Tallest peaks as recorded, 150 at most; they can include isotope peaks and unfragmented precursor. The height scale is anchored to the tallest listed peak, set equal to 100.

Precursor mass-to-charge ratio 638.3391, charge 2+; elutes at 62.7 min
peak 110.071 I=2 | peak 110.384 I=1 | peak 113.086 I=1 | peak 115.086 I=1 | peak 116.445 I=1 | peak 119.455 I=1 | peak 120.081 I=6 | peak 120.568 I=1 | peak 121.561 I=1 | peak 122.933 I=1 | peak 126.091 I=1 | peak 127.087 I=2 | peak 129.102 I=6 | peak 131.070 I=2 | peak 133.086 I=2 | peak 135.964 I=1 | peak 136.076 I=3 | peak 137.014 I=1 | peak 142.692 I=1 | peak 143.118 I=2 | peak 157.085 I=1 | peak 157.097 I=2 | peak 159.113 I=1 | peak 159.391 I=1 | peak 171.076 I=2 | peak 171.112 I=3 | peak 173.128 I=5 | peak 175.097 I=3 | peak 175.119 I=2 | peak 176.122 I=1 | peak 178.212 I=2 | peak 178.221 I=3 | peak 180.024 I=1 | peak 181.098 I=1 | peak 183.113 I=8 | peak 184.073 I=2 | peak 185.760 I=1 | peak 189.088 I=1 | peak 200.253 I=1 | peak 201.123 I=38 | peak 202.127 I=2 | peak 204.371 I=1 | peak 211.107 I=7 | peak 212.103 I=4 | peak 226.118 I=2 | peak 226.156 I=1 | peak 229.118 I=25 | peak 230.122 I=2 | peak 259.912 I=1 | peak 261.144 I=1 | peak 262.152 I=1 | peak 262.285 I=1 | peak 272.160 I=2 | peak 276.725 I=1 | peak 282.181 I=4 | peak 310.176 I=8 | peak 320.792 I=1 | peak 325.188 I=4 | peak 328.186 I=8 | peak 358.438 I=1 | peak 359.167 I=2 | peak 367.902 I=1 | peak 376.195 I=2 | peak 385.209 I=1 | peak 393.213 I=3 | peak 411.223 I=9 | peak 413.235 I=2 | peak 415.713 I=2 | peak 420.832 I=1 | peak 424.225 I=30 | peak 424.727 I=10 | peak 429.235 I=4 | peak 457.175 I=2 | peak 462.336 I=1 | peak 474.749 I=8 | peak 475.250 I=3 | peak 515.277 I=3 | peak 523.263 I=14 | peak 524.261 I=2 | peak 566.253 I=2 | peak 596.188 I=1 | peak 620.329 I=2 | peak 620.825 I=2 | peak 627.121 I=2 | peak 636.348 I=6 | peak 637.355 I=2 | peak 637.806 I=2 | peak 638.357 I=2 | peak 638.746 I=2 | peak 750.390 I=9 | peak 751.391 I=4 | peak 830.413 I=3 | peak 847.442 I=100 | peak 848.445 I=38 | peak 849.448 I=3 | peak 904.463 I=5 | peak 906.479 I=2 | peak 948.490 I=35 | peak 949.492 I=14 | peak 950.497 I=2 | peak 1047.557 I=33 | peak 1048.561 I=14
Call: EVVTPNIFNSR
P(correct): 99%
Also possible: nothing close
Modifications: none | Formula: C56H90N16O18 | Theoretical neutral mass: 1274.6619 Da | Mass error: +1.4 ppm | Share of listed intensity explained: 79% | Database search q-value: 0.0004 | From protein: Threonine--tRNA ligase 1, cytoplasmic (TARS1, P26639) | Position in protein: 371-381 | Residues whose order the peaks leave open: E1-V2
Peaks accounted for: 120.081 (F immonium); 175.119 (y1); 201.123 (a2); 202.127 (a2 13C); 211.107 (b2-H2O); 212.103 (int(PN)); 229.118 (b2); 230.122 (b2 13C); 262.152 (y2); 310.176 (b3-H2O); 325.188 (int(PNI)); 328.186 (b3); 359.167 (y3-NH3); 376.195 (y3); 411.223 (b4-H2O); 415.713 (y7-NH3^2+); 424.225 (y7^2+); 424.727 (y7^2+ 13C); 429.235 (b4); 474.749 (y8^2+); 475.250 (y8^2+ 13C); 515.277 (y9-H2O^2+); 523.263 (y4); 636.348 (y5); 637.355 (y5 13C); 750.390 (y6); 751.391 (y6 13C); 830.413 (y7-NH3); 847.442 (y7); 848.445 (y7 13C); 849.448 (y7 13C2); 948.490 (y8); 949.492 (y8 13C); 950.497 (y8 13C2); 1047.557 (y9); 1048.561 (y9 13C)

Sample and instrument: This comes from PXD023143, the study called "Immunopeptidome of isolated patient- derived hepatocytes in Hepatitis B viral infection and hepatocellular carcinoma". The sample material stems from Homo sapiens. Conditions of this sample: extract: HLA-I bound peptides (immunoprecipitation). Measurement was carried out with no protease digestion. Acquisition: HCD on Orbitrap Fusion Lumos.